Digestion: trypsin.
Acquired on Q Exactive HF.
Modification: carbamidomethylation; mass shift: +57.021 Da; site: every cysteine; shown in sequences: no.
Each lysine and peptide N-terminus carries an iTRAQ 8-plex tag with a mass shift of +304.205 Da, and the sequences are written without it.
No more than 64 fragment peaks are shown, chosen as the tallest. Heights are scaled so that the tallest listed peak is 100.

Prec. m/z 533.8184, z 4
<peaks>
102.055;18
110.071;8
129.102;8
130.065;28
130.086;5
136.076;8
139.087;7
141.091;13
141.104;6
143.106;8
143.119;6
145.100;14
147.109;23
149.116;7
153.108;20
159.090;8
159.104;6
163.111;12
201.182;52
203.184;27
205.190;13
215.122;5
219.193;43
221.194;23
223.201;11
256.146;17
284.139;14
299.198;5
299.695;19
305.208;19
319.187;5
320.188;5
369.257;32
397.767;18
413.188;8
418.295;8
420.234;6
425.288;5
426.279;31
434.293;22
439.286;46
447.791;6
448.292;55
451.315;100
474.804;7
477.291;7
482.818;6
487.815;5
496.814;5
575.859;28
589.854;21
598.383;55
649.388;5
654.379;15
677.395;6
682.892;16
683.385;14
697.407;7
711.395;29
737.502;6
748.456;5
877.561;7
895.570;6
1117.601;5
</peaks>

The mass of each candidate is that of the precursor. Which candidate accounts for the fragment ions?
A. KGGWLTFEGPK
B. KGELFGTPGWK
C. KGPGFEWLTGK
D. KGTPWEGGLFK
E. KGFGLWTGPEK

Option: D; peptide: KGTPWEGGLFK. b and y ions that find a matching peak: 6 for A, 4 for B, 5 for C, 13 for D and 5 for E.

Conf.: 99%
Annotated peaks:
immonium E 102.055
immonium W 159.090
internal PW 284.139
y2++ 299.695
tag ion 305.208
b1++ 369.257
b2++ 397.767
y1-NH3 434.293
b3-H2O++ 439.286
b3++ 448.292
y1 451.315
b4-H2O++ 487.815
b4++ 496.814
b5++ 589.854
y2 598.383
b6++ 654.379
b7++ 682.892
b8++ 711.395
b1 737.502
b3-H2O 877.561
b3 895.570